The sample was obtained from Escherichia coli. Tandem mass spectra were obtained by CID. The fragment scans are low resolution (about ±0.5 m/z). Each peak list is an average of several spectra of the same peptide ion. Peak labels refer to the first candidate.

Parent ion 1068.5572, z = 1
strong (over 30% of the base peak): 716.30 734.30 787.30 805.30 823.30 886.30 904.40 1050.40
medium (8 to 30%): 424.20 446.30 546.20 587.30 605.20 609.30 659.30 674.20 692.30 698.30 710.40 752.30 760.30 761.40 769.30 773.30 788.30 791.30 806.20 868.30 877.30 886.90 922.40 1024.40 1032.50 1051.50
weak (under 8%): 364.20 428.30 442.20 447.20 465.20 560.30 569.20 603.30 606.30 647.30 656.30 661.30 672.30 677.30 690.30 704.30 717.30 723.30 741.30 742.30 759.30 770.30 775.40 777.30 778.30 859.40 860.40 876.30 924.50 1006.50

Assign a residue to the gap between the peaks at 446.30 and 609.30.
A residue mass of 163.06, that of tyrosine (Y), matches the observed gap of 163.00.

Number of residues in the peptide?
It has 10 residues.

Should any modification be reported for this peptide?
Modifications to report: none.

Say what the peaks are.
y4+ 446.30; y5+ +Y 609.30; y6+ +T 710.40; b7+ 752.30; b9+ +AV 922.40; y6-H2O+ 692.30; b6-H2O+ 605.20; b7-H2O+ 734.30; b8-H2O+ 805.30; b9-H2O+ 904.40; b8+ or y7+ 823.30; prec-H2O+ 1050.40; b6-H2O+ isotope 606.30; b8-H2O+ isotope 806.20

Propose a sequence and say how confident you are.
SGTLTYEAVK
Chance of being right: 95%
Not ruled out: n/a

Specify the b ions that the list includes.
b7 and b9.